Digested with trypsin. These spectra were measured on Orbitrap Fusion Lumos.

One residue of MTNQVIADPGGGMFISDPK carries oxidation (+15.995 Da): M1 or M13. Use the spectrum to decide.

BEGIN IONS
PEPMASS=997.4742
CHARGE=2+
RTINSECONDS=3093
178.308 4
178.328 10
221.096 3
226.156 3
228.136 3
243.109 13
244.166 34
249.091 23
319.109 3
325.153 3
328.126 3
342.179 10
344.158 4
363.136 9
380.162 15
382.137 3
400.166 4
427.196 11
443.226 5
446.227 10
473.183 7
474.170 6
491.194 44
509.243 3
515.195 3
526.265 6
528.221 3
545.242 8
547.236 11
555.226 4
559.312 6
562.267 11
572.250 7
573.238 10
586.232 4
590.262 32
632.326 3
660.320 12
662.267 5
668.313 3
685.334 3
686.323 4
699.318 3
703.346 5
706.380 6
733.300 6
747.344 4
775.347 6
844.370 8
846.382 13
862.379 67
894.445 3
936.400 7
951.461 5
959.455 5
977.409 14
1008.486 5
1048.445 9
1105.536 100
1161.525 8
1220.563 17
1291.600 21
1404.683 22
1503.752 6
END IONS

site: M1 | peptide: M(ox)TNQVIADPGGGMFISDPK. Agreement with b4 at 491.194, b5 at 590.262 and y11 at 1105.536 is found for M1 but not for M13.

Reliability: secure
Fragment ions: a2 at 221.096; y2-H2O at 226.156; int(QV) at 228.136; int(NQ) at 243.109; y2 at 244.166; b2 at 249.091; int(NQV) at 342.179; int(TNQ) at 344.158; b3 at 363.136; int(PGGGM) at 400.166; b4-CH4SO at 427.196; int(TNQV) at 443.226; y4 at 446.227; b4-H2O at 473.183; b4-NH3 at 474.170; b4 at 491.194; b5-CH4SO at 526.265; int(PGGGMF) at 547.236; y5 at 559.312; a5 at 562.267; b5-H2O at 572.250; b5-NH3 at 573.238; b5 at 590.262; b6-H2O at 685.334; b6-NH3 at 686.323; b6 at 703.346; y6 at 706.380; y8 at 894.445; y9 at 951.461; y10 at 1008.486; y11 at 1105.536; y12 at 1220.563; y13 at 1291.600; y14 at 1404.683; y15 at 1503.752